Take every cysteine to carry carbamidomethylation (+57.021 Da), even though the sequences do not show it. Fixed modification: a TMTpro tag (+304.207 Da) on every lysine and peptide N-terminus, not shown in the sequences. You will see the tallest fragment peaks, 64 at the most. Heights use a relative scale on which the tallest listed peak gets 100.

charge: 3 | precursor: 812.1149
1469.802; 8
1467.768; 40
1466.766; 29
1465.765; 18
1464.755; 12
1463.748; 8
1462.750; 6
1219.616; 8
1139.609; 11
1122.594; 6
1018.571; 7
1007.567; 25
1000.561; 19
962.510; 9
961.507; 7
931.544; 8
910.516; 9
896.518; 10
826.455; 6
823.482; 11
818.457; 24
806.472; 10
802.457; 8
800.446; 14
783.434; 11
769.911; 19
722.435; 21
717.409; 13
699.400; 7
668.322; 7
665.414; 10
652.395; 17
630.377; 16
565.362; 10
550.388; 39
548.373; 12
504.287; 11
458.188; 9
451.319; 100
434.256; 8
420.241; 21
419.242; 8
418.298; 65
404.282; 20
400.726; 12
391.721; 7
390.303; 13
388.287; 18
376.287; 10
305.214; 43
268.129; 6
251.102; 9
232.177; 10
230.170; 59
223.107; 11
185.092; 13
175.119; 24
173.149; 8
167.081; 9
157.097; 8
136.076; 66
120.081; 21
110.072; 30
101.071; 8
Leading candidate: DAEEKLEDLMSNK
Estimated probability: 99%
Modified residues: only the fixed ones
Elemental formula: C86[13C]21H179N19[15N]6O35S
Mass error: -0.6 ppm
Backbone bonds with an ion: 6 of 12
Peaks accounted for: 451.319 [y1 +K]; 565.362 [y2 +N]; 652.395 [y3 +S]; 783.434 [y4 +M]; 896.518 [y5 +L]; 420.241 [b1 +D]; 769.911 [b8(2+)]; 826.455 [b9(2+) +L]; 305.214 [cleaved tag]

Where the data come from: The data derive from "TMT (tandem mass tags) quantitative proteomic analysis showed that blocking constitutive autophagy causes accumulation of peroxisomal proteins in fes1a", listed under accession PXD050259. Species of origin: Arabidopsis thaliana. Sample conditions: material: seedlings; medium: MS solid medium. Digestion was done with trypsin. The spectra come from Q Exactive HF, and fragmentation was by HCD.